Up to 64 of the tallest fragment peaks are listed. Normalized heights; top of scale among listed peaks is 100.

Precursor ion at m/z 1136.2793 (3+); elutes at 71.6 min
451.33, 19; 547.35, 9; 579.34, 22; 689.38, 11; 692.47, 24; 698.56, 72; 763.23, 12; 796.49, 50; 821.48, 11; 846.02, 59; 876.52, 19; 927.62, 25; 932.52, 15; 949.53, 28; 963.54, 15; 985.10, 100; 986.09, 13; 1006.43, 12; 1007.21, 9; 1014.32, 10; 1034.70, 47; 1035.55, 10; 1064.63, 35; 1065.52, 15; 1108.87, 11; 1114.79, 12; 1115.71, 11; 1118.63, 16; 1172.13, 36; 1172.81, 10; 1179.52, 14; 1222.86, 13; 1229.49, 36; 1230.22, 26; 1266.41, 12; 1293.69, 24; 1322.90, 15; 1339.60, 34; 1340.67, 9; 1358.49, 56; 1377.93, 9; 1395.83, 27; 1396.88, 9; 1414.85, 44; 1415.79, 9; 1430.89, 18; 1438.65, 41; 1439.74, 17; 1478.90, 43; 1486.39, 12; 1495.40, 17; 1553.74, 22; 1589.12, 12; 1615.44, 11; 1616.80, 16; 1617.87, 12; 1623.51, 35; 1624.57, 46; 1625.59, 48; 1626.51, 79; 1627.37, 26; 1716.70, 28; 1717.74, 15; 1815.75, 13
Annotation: 451.33 y1 +K(+304.21), 579.34 y2 +Q, 692.47 y3 +I, 821.48 y4 +E, 949.53 y5 +Q, 1064.63 y6 +D, 1179.52 y7 +D, 1339.60 y8 +C(+57.02), 1438.65 y9 +V, 1553.74 y10 +D, 1716.70 y11 +Y, 1815.75 y12 +V, 1006.43 y14^2 +PV, 1222.86 y15^2 +K(+304.21), 1266.41 y16^2 +S, 1322.90 y17^2 +L, 1430.89 y19^2 +SE, 1495.40 y20^2 +E, 547.35 b2 +(+304.21)-IE, 876.52 b5 +SEL, 963.54 b6 +S, 1395.83 b7 +K(+304.21), 698.56 b7^2, 796.49 b9^2 +PV, 846.02 b10^2 +V, 927.62 b11^2 +Y, 985.10 b12^2 +D, 1034.70 b13^2 +V, 1114.79 b14^2 +C(+57.02), 1172.13 b15^2 +D, 1229.49 b16^2 +D, 1293.69 b17^2 +Q, 1358.49 b18^2 +E, 1414.85 b19^2 +I, 1478.90 b20^2 +Q, 932.52 y5-NH3, 1486.39 y20-H2O^2, 1065.52 y6 M+1, 1340.67 y8 M+1, 1396.88 b7 M+1, 1439.74 y9 M+1, 1717.74 y11 M+1
Match: (+304.21)-IESELSK(+304.21)PVVYDVC(+57.02)DDQEIQK(+304.21)
ID confidence: 0.99
Competing matches: none found
Modified residues: a TMTpro tag on the N-terminus, a TMTpro tag on K7, carbamidomethylation on C14 and a TMTpro tag on K21; Mass error: +0.0 ppm; Share of listed intensity explained: 72%; Backbone bonds with an ion: 18 of 20; Protein: Nesprin-2 (SYNE2, Q8WXH0); Location: 6041-6061; Order not fixed by the main ion series: S3-E4, P8-V9

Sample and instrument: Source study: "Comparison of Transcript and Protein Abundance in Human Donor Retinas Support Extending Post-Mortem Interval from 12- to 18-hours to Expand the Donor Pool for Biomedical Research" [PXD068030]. The analysed material came from Homo sapiens. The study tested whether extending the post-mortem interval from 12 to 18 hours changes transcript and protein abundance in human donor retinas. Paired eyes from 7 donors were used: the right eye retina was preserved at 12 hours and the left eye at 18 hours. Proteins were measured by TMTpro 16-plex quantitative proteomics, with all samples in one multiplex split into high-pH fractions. The sample: material: retina (macular punch inferior to fovea); mixed in multiplex: post-mortem interval 12 h and 18 h, 7 donors; fraction: high pH fraction 26% acetonitrile. Protease: trypsin. Acquisition details: instrument Orbitrap Eclipse, fragmentation CID. Fragment m/z values are accurate only to about 0.5.